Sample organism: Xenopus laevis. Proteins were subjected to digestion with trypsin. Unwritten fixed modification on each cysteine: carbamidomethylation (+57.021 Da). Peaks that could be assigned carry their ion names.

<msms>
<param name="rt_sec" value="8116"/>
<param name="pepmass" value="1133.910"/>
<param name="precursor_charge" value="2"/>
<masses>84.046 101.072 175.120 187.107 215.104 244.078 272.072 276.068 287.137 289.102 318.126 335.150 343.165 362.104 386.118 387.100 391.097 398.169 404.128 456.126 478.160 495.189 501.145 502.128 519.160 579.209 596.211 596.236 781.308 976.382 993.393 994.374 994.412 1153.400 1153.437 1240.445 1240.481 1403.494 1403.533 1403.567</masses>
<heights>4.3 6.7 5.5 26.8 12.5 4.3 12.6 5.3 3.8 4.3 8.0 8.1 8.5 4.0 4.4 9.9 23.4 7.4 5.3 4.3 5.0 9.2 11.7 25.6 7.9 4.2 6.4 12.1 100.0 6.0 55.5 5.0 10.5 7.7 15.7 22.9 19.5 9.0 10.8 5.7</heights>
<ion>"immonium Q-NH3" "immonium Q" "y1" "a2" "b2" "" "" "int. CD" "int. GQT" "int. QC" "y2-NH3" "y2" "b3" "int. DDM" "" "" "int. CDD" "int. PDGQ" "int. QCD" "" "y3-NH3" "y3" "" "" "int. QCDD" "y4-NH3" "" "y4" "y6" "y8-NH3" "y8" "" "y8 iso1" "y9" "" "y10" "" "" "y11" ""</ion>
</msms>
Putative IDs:
* DVQCDDMYSCPDGQTCCR | 99%
Mods: only the fixed ones; Molecular formula: C85H131N27O36S5; Matched intensity: 74%; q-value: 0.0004; Source protein: Granulin L homeolog isoform X1 (grn.L, A0A1L8ES81); Organism: Xenopus laevis; Order taken from the database: D1-V2, C4-M7, P11-D12, G13-Q14